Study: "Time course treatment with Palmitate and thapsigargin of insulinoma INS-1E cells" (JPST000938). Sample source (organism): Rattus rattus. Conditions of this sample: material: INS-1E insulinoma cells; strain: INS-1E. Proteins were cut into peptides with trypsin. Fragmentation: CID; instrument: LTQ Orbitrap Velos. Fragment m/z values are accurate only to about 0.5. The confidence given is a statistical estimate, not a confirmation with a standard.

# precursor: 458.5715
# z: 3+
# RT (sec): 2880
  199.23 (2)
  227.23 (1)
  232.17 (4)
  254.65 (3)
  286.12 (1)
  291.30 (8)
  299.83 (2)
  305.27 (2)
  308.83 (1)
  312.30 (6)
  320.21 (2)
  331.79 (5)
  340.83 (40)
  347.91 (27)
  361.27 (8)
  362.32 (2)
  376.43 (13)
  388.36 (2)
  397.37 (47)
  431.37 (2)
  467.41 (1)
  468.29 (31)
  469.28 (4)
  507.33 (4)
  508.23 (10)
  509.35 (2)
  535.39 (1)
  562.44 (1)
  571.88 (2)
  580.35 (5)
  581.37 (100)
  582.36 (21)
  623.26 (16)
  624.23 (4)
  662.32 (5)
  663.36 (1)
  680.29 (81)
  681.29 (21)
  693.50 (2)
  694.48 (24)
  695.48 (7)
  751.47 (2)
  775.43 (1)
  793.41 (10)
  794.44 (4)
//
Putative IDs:
#1 (+304.21)-YLLGDM(+15.99)EGR (almost certain, 99%)
Chemical formula: C52[13C]7H96N15[15N]O19S | Intensity explained: 94% | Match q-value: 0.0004 | Precursor neutral mass: 1372.693 Da | Order taken from the database: G8-R9
Fragment ions: y2 = 232.17, y4 2+ = 254.65, y5 2+ = 312.30, y6-H2O 2+ = 331.79, y6 2+ = 340.83, b3 2+ = 347.91, y3 = 361.27, y3 iso1 = 362.32, b4 2+ = 376.43, y7-H2O 2+ = 388.36, y7 2+ = 397.37, b1 = 468.29, b1 iso1 = 469.28, b6 2+ = 507.33, y4 = 508.23, y4 iso1 = 509.35, b2 = 581.37, b2 iso1 = 582.36, y5 = 623.26, y5 iso1 = 624.23, y6-H2O = 662.32, y6-H2O iso1 = 663.36, y6 = 680.29, y6 iso1 = 681.29, b3 = 694.48, b3 iso1 = 695.48, b4 = 751.47, y7 = 793.41, y7 iso1 = 794.44